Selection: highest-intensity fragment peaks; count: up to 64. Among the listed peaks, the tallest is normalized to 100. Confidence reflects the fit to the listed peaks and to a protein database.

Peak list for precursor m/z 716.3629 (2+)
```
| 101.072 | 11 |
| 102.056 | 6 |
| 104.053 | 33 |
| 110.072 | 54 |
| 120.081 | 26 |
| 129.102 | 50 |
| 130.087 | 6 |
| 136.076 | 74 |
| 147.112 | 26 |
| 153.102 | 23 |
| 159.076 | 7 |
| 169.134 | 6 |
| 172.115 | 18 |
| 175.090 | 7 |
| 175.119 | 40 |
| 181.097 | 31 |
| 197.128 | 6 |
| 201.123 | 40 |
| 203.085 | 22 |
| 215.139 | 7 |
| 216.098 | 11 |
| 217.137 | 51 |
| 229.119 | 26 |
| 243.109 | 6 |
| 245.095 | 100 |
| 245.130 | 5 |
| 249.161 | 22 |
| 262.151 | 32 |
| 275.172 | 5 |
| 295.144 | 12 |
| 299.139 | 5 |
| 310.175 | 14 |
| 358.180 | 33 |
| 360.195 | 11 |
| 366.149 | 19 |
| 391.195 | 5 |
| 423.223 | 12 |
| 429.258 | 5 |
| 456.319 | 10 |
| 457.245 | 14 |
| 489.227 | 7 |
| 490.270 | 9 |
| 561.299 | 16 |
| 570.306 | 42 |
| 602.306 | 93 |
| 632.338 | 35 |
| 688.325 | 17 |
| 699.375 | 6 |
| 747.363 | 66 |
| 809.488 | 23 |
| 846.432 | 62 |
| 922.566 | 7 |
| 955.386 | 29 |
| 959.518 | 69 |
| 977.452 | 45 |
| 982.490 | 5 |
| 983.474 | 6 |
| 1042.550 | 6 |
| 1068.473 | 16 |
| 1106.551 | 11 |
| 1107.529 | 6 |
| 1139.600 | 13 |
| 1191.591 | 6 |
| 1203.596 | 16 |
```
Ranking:
1. VEPM[Oxidation]LVDAAVESR [0.99]
Formula: C60H102N16O22S
Monoisotopic mass: 1430.7075 Da
Precursor mass error: +2.6 ppm
Cleavages seen: 10 of 12
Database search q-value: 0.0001
Ion assignments:
```
| 101.072 | 11 | [?]
| 102.056 | 6 | [Imm-E]
| 104.053 | 33 | [Imm-M]
| 110.072 | 54 | [?]
| 120.081 | 26 | [?]
| 129.102 | 50 | [?]
| 130.087 | 6 | [?]
| 136.076 | 74 | [?]
| 147.112 | 26 | [?]
| 153.102 | 23 | [?]
| 159.076 | 7 | [?]
| 169.134 | 6 | [?]
| 172.115 | 18 | [?]
| 175.090 | 7 | [?]
| 175.119 | 40 | [y(1)]
| 181.097 | 31 | [?]
| 197.128 | 6 | [?]
| 201.123 | 40 | [a(2)]
| 203.085 | 22 | [?]
| 215.139 | 7 | [?]
| 216.098 | 11 | [?]
| 217.137 | 51 | [?]
| 229.119 | 26 | [b(2)]
| 243.109 | 6 | [?]
| 245.095 | 100 | [?]
| 245.130 | 5 | [?]
| 249.161 | 22 | [?]
| 262.151 | 32 | [y(2)]
| 275.172 | 5 | [?]
| 295.144 | 12 | [?]
| 299.139 | 5 | [?]
| 310.175 | 14 | [?]
| 358.180 | 33 | [internal-PM[Oxidation]L]
| 360.195 | 11 | [internal-M[Oxidation]LV]
| 366.149 | 19 | [?]
| 391.195 | 5 | [y(3)]
| 423.223 | 12 | [?]
| 429.258 | 5 | [?]
| 456.319 | 10 | [?]
| 457.245 | 14 | [?]
| 489.227 | 7 | [?]
| 490.270 | 9 | [?]
| 561.299 | 16 | [y(5)]
| 570.306 | 42 | [y(11)-CH4SO(2+)]
| 602.306 | 93 | [y(11)(2+)]
| 632.338 | 35 | [y(6)]
| 688.325 | 17 | [?]
| 699.375 | 6 | [?]
| 747.363 | 66 | [y(7)]
| 809.488 | 23 | [?]
| 846.432 | 62 | [y(8)]
| 922.566 | 7 | [?]
| 955.386 | 29 | [?]
| 959.518 | 69 | [y(9)]
| 977.452 | 45 | [?]
| 982.490 | 5 | [?]
| 983.474 | 6 | [?]
| 1042.550 | 6 | [y(10)-CH4SO]
| 1068.473 | 16 | [?]
| 1106.551 | 11 | [y(10)]
| 1107.529 | 6 | [?]
| 1139.600 | 13 | [y(11)-CH4SO]
| 1191.591 | 6 | [?]
| 1203.596 | 16 | [y(11)]
```

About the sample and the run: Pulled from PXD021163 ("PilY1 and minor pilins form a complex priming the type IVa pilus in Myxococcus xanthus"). The biological source of the sample is Myxococcus xanthus DK 1622. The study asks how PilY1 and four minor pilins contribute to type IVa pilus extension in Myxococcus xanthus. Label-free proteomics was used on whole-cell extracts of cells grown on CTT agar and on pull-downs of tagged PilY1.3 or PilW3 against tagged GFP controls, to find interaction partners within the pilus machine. Recorded for this sample: strain: DK1622 derivative. Digested with trypsin. The mass spectrometer was Q Exactive.